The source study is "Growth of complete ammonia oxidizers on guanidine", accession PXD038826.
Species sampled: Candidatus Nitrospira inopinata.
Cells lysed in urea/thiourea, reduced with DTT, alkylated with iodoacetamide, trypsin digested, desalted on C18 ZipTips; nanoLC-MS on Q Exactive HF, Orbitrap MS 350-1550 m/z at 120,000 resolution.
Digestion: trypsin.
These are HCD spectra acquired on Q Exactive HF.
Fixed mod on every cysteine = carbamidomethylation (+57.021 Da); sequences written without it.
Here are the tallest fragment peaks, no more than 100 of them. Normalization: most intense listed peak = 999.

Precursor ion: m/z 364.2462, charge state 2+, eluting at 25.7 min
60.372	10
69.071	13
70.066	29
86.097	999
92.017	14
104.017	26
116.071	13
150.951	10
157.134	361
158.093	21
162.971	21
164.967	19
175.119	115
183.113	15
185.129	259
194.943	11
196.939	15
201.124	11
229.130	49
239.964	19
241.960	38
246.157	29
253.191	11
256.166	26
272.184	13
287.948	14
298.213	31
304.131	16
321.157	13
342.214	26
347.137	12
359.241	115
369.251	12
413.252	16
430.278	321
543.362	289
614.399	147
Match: LAIALAR
Reliability: almost certain, 99%
Elemental formula: C33H62N10O8
Monoisotopic mass: 726.4752 Da
Mass error: +3.6 ppm
Matched intensity: 90%
Source protein: Inosine-5'-monophosphate dehydrogenase (guaB, A0A0S4KYN7)
Protein's organism: Candidatus Nitrospira
Peak assignments: y_1 175.12, y_2 246.16, y_3 359.24, y_4 430.28, y_5 543.36, y_5^2 272.18, y_6 614.40, b_2 185.13, b_3 298.21, b_4 369.25, y_1-NH3 158.09, y_2-NH3 229.13, y_3-NH3 342.21, y_4-NH3 413.25, a_2 157.13, internal AIA 256.17, imm(L/I) 86.10